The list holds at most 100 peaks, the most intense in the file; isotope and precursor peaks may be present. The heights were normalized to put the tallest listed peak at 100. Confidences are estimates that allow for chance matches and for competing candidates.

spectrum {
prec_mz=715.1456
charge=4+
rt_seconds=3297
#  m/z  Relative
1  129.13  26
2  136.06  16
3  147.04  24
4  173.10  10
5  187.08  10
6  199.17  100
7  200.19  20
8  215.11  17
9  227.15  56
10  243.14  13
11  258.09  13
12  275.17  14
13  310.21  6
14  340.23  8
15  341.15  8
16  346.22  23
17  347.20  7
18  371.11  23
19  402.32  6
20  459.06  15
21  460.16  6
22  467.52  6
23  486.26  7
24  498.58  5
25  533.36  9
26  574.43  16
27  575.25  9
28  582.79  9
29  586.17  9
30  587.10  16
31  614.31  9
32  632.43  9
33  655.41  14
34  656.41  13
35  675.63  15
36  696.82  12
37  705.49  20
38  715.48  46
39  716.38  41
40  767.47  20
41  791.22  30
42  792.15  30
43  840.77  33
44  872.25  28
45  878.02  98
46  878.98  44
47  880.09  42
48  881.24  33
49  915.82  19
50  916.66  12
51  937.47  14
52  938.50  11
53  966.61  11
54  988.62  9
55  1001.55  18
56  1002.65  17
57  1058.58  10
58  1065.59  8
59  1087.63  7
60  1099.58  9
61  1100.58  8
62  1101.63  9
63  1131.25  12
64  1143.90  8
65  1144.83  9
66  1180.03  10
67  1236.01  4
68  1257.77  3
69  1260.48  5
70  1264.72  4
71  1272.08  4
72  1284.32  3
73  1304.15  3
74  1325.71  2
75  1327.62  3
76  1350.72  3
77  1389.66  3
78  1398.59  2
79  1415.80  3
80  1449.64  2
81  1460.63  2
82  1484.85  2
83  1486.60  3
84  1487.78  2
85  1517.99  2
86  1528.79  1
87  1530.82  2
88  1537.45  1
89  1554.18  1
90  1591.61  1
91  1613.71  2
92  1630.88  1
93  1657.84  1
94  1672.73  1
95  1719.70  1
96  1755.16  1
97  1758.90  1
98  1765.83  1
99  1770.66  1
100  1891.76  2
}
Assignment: LILEQMQKDPQALSDHLKNPVIAQK
ID confidence: 0.99
Competing matches: n/a
Mods: none
Calculated mass: 2856.5531 Da
Intensity explained: 44%
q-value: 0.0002
Measured neutral mass: 2856.553 Da
Explained peaks: 147.04: y1 +K; 275.17: y2 +Q; 346.22: y3 +A; 459.06: y4 +I; 655.41: y6 +PV; 574.43: y10^2; 675.63: y12^2 +SD; 1758.90: y16; 587.10: y16^3; 937.47: y17^2 +D; 1001.55: y18^2 +K; 1065.59: y19^2 +Q; 1131.25: y20^2 +M; 878.02: y23^3 +LEQ; 227.15: b2 +LI; 340.23: b3 +L; 1099.58: b9; 129.13: y1-H2O; 258.09: y2-NH3; 791.22: y21-H2O^3; 966.61: b8-H2O; 199.17: a2; 767.47: y14^2 or b20^3; 460.16: y4 13C; 1100.58: b9 13C

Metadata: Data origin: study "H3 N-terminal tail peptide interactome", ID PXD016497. Material from Xenopus laevis was analysed. Recorded for this sample: material: egg extract; extract: biotinylated H3.3 N-terminal tail peptide pull-down, streptavidin beads. The protease here was trypsin. MS2 spectra: HCD, acquired on Orbitrap Fusion. The fragment scans are low resolution (about ±0.5 m/z).